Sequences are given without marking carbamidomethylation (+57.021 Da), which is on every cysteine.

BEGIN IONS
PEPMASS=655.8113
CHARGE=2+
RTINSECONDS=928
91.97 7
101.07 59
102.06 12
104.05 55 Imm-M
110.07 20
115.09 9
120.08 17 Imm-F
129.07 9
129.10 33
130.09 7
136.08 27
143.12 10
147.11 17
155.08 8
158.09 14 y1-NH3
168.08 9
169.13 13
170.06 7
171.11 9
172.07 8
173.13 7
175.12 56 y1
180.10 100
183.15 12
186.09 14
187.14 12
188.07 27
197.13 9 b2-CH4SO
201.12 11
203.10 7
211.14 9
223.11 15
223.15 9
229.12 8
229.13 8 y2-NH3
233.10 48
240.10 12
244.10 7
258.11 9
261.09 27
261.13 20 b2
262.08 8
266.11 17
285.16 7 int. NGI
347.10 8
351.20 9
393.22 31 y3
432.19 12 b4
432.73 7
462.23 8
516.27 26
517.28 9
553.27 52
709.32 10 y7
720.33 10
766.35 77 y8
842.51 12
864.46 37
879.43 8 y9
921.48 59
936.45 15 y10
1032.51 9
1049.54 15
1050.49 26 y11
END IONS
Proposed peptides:
1) LM(ox)NGIGGSGDFAR, probability 99%
Chemical formula: C54H87N17O19S
Monoisotopic mass: 1309.6085 Da
Share of listed intensity explained: 29%
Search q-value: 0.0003

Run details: Protease: trypsin. The instrument was Q Exactive, and the fragmentation method was HCD.